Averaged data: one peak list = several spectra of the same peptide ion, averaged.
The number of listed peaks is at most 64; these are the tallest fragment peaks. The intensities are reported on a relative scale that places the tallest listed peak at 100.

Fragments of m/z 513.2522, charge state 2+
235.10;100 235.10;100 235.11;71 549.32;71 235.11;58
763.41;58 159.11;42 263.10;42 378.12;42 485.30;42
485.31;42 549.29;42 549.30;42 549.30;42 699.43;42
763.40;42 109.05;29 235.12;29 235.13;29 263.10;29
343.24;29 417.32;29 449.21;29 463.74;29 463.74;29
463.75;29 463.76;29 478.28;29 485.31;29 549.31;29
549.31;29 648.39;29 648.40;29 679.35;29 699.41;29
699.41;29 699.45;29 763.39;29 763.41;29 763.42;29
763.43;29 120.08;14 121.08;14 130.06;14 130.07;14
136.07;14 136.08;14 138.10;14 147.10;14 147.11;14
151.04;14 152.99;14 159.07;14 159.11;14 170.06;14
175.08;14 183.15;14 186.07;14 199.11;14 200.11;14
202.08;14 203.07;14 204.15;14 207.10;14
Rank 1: DFDVAALM[Oxidation]K
Assignment confidence: good, 90%
PTMs: oxidation on M8
Chemical formula: C45H72N10O15S
Explained intensity: 20%
Bond coverage: 5 of 8
Protein match: Protein disulfide-isomerase (PDI, P52588)
Residues: 232-240
Taxon: Zea mays
Residues whose order the peaks leave open: D1-F2, A6-M8
Interpreted peaks: 147.11 (y1), 478.28 (y4), 549.31 (y5), 648.39 (y6), 763.40 (y7), 263.10 (b2), 378.12 (b3), 343.24 (y3-CH4SO), 485.31 (y5-CH4SO), 699.41 (y7-CH4SO), 235.11 (a2)

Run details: Sample species: Zea mays. Frag. method: CID.